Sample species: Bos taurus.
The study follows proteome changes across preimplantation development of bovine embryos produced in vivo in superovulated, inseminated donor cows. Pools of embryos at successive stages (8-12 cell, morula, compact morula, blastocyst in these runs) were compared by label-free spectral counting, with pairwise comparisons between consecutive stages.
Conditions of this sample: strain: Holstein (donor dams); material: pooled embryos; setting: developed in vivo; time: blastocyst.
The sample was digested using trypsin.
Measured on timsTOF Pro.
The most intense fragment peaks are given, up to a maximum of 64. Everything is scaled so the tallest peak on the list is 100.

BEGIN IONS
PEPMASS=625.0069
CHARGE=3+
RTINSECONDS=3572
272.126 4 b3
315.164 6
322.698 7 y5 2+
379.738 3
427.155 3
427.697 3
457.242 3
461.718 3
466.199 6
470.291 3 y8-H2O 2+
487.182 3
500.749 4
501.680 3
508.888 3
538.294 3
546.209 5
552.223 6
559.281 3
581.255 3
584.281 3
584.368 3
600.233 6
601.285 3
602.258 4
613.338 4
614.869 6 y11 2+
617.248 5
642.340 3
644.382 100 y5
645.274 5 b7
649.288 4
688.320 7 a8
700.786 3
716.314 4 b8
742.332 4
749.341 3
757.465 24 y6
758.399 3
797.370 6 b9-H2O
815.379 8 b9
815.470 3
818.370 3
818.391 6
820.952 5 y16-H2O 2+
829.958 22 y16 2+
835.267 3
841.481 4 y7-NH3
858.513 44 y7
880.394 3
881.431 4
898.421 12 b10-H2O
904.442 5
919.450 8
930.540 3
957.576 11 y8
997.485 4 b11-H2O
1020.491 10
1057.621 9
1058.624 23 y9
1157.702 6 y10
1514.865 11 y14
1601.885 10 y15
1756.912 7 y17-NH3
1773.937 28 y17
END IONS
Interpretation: VDGSGQTAVTVTLPFRPK - 99%
Molecular formula: C83H137N23O26
Mass error: -6.2 ppm
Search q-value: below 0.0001
Order taken from the database: G5-T7, P14-K18